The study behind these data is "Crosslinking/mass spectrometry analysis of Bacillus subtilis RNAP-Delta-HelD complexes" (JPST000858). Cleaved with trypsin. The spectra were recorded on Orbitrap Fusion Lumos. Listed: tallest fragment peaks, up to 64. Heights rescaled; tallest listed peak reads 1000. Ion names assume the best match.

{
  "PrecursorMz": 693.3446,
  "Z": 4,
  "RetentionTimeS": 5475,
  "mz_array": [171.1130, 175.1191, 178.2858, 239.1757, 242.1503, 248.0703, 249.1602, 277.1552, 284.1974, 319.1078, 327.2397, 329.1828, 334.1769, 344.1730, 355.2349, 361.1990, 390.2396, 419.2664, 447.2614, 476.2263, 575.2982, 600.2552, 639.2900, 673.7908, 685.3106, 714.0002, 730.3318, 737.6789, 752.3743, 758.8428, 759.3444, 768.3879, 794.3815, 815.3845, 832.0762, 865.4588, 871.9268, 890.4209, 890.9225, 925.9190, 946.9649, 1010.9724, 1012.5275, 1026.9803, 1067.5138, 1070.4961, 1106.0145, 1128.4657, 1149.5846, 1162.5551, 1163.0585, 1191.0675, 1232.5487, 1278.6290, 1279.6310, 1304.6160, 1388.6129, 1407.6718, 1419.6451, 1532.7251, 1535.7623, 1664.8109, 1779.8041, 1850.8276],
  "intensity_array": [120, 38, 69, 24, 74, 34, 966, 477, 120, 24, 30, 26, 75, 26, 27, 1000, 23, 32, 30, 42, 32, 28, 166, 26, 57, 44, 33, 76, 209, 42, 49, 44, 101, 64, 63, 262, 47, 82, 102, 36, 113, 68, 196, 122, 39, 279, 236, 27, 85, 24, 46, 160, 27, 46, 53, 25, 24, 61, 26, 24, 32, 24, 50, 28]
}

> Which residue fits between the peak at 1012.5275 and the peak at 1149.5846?
Gap 137.0571: histidine (H), residue mass 137.0589.

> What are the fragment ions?
y(1) at 175.1191, y(2) at 361.1990, y(3) at 476.2263, y(4) at 639.2900, y(5) at 752.3743, y(6) at 865.4588, y(7) at 1012.5275, y(8) at 1149.5846, y(8)^2 at 575.2982, y(9) at 1278.6290, y(10) at 1407.6718, y(11) at 1535.7623, y(11)^2 at 768.3879, y(12) at 1664.8109, y(13)^2 at 890.4209, y(14)^2 at 946.9649, y(15)^2 at 1026.9803, y(16)^2 at 1070.4961, y(16)^3 at 714.0002, y(17)^2 at 1106.0145, y(17)^3 at 737.6789, y(18)^2 at 1162.5551, y(19)^2 at 1191.0675, y(19)^3 at 794.3815, y(20)^3 at 832.0762, b(2) at 277.1552, b(3) at 390.2396, b(4) at 447.2614, y(2)-17 at 344.1730, a(2) at 249.1602, a(4) at 419.2664, int. IG at 171.1130, int. GLA at 242.1503, int. SC(+57.02) at 248.0703, int. IGL at 284.1974, int. ASC(+57.02) at 319.1078, int. GLAS at 329.1828, int. YIG at 334.1769, int. IGLA at 355.2349, y(13)^2 M+1 at 890.9225, y(18)^2 M+1 at 1163.0585, y(9) M+1 at 1279.6310

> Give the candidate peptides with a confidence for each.
IYIGLASC(+57.02)LDEKEEHFLIYDWR
Confidence: almost certain, 99%

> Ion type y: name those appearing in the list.
y1, y2, y3, y4, y5, y6, y7, y8, y9, y10, y11, y12, y13, y14, y15, y16, y17, y18, y19 and y20.

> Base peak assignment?
You are looking at y(2) at m/z 361.1990, which corresponds to the last 2 residues (WR), charge 1+.

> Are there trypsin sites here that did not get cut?
1, on the C-terminal side of K12.